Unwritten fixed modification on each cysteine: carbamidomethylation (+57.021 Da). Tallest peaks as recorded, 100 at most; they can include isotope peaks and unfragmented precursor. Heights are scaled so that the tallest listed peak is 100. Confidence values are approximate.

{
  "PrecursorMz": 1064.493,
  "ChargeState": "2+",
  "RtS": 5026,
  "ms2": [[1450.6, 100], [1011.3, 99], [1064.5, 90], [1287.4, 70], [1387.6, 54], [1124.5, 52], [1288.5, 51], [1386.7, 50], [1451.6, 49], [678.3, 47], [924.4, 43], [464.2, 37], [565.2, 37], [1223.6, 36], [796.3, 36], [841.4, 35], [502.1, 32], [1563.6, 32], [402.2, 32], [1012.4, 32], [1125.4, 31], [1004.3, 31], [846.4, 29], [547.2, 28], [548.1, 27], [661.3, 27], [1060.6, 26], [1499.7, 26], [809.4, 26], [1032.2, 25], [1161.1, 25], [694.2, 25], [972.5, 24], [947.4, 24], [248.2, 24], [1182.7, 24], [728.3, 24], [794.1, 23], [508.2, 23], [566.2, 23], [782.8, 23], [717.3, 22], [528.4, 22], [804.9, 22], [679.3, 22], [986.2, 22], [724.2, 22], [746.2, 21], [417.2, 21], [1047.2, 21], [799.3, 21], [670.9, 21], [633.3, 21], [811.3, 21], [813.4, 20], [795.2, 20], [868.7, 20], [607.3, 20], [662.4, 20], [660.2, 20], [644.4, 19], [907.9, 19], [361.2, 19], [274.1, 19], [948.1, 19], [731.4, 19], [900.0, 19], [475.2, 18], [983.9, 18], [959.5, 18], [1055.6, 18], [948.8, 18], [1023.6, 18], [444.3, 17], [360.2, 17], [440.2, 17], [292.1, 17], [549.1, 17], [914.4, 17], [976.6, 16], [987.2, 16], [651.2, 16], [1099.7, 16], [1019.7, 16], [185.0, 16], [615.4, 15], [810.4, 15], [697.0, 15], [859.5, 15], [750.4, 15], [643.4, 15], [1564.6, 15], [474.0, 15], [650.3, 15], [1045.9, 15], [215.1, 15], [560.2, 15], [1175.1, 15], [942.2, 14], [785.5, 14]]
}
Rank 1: TDGQYIYYISDDSVM(ox)ITK
Confidence: secure, 99%
Molecular formula: C94H142N20O34S | Monoisotopic mass: 2126.9718 Da | Explained intensity: 42%
Fragment matches: 248.2 (y2); 274.1 (b3); 361.2 (y3); 402.2 (b4); 508.2 (y4); 547.2 (b5-H2O); 565.2 (b5); 607.3 (y5); 644.4 (y11^2+); 650.3 (a6); 660.2 (b6-H2O); 661.3 (b6-NH3); 678.3 (b6); 679.3 (b6 M+1); 694.2 (y6); 809.4 (y7); 810.4 (y7 M+1); 813.4 (a7); 841.4 (b7); 924.4 (y8); 1004.3 (b8); 1011.3 (y9); 1012.4 (y9 M+1); 1055.6 (precursor-H2O^2+); 1124.5 (y10); 1125.4 (y10 M+1); 1287.4 (y11); 1288.5 (y11 M+1); 1450.6 (y12); 1451.6 (y12 M+1); 1563.6 (y13); 1564.6 (y13 M+1)

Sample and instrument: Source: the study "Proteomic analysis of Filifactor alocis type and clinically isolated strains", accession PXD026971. Biological source: Filifactor alocis. The sample: material: cells; medium: fastidious anaerobe agar; time: 3 days; extract: tryptic digest (PreOmics iST). The proteins had been digested by trypsin. Instrument used: Orbitrap Fusion. Fragmentation used: HCD. Fragment tolerance: 0.5 m/z.